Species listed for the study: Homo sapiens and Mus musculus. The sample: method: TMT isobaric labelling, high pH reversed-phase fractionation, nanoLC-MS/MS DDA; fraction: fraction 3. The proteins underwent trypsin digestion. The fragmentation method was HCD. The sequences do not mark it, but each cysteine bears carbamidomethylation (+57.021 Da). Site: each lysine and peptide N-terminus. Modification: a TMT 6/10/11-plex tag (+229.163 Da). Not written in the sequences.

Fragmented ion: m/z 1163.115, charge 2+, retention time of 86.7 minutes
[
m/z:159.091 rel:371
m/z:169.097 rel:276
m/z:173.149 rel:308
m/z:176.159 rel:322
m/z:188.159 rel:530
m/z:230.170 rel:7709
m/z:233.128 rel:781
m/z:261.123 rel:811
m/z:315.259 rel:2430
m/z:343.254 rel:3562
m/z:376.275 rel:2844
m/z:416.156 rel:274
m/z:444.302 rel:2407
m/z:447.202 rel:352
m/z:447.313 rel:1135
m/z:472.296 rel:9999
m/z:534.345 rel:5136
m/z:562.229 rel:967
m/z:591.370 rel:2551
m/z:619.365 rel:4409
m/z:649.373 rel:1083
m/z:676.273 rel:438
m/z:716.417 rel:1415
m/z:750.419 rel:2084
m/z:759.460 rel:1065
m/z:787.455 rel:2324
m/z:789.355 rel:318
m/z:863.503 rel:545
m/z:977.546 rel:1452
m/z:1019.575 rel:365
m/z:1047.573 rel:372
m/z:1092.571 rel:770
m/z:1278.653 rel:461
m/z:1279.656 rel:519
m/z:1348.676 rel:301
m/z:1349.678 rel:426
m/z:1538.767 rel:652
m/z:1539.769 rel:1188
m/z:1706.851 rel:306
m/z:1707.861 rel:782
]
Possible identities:
1. LEFPAPYWDNITDSAK 99%
Modifications: only the fixed ones | Share of listed intensity explained: 97% | Bond coverage: 14 of 15 | Order not fixed by the main ion series: P6-Y7
Peak assignments: 376.275 -> y1, 447.313 -> y2, 534.345 -> y3, 649.373 -> y4, 750.419 -> y5, 863.503 -> y6, 977.546 -> y7, 1092.571 -> y8, 1278.653 -> y9, 1538.767 -> y11, 1706.851 -> y13, 343.254 -> b1, 472.296 -> b2, 619.365 -> b3, 716.417 -> b4, 787.455 -> b5, 1047.573 -> b7, 1348.676 -> b9, 315.259 -> a1, 444.302 -> a2, 591.370 -> a3, 759.460 -> a5, 1019.575 -> a7, 169.097 -> PA internal, 233.128 -> PY-28 internal, 261.123 -> PY internal, 416.156 -> WDN internal, 447.202 -> PYW internal, 562.229 -> PYWD internal, 676.273 -> PYWDN internal, 789.355 -> PYWDNI internal, 159.091 -> immonium W, 230.170 -> intact tag, 1279.656 -> y9+i, 1349.678 -> b9+i, 1539.769 -> y11+i